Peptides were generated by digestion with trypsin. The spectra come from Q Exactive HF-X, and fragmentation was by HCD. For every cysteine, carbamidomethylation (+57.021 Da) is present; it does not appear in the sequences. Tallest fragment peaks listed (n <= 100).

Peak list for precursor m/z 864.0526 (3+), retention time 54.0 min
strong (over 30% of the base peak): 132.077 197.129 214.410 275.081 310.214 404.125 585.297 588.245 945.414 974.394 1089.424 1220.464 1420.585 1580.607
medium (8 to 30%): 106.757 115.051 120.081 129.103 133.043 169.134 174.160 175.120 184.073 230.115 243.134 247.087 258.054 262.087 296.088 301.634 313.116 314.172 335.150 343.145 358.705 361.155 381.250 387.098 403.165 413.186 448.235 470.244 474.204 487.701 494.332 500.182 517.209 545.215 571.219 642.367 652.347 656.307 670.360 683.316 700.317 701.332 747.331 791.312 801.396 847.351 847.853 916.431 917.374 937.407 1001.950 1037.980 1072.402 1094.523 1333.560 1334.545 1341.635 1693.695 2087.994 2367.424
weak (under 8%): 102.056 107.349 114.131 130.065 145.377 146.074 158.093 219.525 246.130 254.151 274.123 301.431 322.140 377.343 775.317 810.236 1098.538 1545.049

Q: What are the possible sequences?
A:
1) NCELALPVICSIMN(+0.98)GGCDHLCR [almost certain]

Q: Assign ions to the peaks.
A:
ion	m/z
Imm-E	102.056
internal GG	115.051
Imm-C(cam)	133.043
y1-NH3	158.093
internal PV-CO	169.134
y1	175.120
internal PV	197.129
internal EL	243.134
internal IC-CO	246.130
a2	247.087
b2-NH3	258.054
internal IC	274.123
b2	275.081
internal LPV	310.214
internal ELA	314.172
y2	335.150
internal ICS-H2O	343.145
internal ICS	361.155
internal ALPV	381.250
b3-NH3	387.098
internal CEL	403.165
b3	404.125
y3	448.235
internal PVIC	470.244
internal CELA	474.204
y8^2+	487.701
b4-NH3	500.182
b4	517.209
y9^2+	545.215
b5-NH3	571.219
y4	585.297
b5	588.245
internal PVICSI	670.360
b6-H2O	683.316
y5	700.317
b6	701.332
y14^2+	847.351
y14^2+ iso1	847.853
y7	917.374
y16^2+	945.414
y8	974.394
y17^2+	1001.950
y9-NH3	1072.402
y9	1089.424
y10	1220.464
y11	1333.560
y12	1420.585
y13	1580.607
y14	1693.695

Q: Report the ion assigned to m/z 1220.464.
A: The ion at m/z 1220.464 is y10, corresponding to the last 10 residues (MNGGCDHLCR), charge 1+.

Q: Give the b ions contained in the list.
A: b2, b3, b4, b5 and b6.

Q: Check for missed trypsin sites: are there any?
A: Zero missed sites.

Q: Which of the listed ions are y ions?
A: y1, y2, y3, y4, y5, y7, y8, y9, y10, y11, y12, y13, y14, y16 and y17.